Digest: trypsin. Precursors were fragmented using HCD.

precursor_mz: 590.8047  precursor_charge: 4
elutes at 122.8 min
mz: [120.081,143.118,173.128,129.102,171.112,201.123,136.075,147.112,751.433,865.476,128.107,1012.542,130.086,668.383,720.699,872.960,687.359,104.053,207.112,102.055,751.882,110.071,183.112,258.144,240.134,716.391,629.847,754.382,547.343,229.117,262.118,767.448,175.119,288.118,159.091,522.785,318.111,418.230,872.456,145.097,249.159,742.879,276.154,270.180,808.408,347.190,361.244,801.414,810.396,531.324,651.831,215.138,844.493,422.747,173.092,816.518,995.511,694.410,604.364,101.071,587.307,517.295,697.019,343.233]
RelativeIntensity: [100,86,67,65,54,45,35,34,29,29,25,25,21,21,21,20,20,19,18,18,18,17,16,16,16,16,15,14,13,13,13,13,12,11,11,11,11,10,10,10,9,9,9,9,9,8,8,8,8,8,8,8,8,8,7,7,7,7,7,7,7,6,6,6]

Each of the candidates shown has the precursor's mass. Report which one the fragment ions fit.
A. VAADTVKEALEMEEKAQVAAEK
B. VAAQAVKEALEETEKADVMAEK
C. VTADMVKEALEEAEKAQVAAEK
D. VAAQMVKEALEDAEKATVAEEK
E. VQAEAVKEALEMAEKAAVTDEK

Option C. Totals of matched b and y ions: 10 for A, 5 for B, 17 for C, 4 for D and 3 for E.

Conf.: very high
Fragment matches:
- y1, 147.112
- y2, 276.154
- y3, 347.190
- y4, 418.230
- y5, 517.295
- y7, 716.391
- y8, 844.493
- y8^2, 422.747
- y10^2, 522.785
- y11^2, 587.307
- y12^2, 651.831
- y15^2, 808.408
- y16^2, 872.456
- y19^3, 697.019
- y20^3, 720.699
- y21^3, 754.382
- b2, 201.123
- y1-H2O, 129.102
- y1-NH3, 130.086
- y2-H2O, 258.144
- b2-H2O, 183.112
- a2, 173.128
- internal-TAD, 288.118
- internal-ADM, 318.111
- Q immonium, 101.071
- E immonium, 102.055
- M immonium, 104.053